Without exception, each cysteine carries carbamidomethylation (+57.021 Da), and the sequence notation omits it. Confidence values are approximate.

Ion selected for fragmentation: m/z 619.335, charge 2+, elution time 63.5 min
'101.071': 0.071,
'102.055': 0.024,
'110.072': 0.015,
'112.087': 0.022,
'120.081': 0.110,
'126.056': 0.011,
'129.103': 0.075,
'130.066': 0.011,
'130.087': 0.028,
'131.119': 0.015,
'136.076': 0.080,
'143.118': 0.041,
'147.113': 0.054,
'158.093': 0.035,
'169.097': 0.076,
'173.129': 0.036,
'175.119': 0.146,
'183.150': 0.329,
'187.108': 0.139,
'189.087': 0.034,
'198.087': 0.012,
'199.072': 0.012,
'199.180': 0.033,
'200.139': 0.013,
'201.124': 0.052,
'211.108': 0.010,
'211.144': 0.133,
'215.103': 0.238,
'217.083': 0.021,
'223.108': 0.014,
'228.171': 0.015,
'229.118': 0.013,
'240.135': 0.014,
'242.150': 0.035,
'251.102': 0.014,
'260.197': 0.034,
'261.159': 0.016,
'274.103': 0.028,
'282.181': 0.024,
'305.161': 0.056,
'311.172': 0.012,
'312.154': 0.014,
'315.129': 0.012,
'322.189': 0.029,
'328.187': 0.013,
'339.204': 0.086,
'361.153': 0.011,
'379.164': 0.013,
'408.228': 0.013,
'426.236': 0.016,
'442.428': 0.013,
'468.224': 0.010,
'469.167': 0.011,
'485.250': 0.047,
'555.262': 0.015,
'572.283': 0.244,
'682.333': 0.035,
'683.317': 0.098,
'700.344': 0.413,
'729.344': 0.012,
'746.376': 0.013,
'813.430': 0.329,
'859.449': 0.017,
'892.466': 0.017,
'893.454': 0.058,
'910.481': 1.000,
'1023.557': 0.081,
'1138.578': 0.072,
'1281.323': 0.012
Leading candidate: VDLPLQSYFR
Certainty: 99%
Chemical formula: C58H88N14O16 | Calculated mass: 1236.6503 Da | Matched intensity: 84% | Cleavages seen: 9 of 9 | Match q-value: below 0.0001 | Observed mass: 1236.655 Da
Ion assignments: 101.071 imm Q, 112.087 imm R-NH3, 120.081 imm F, 136.076 imm Y, 158.093 y1-NH3+, 175.119 y1+, 183.150 int. LP-CO, 187.108 a2+, 201.124 int. DL-CO, 211.144 int. LP, 215.103 b2+, 223.108 int. SY-CO, 229.118 int. DL, 242.150 int. LQ, 251.102 int. SY, 305.161 y2-NH3+, 322.189 y2+, 328.187 b3+, 339.204 int. PLQ, 361.153 int. QSY-H2O, 379.164 int. QSY, 426.236 int. PLQS, 468.224 y3-NH3+, 485.250 y3+, 555.262 y4-NH3+, 572.283 y4+, 682.333 y5-H2O+, 683.317 y5-NH3+, 700.344 y5+, 813.430 y6+, 892.466 y7-H2O+, 893.454 y7-NH3+, 910.481 y7+, 1023.557 y8+, 1138.578 y9+

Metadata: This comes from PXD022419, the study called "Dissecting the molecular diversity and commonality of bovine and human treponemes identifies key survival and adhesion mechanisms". The sample: material: cell pellet. Proteins were cut into peptides with trypsin. Spectra were acquired on Q Exactive.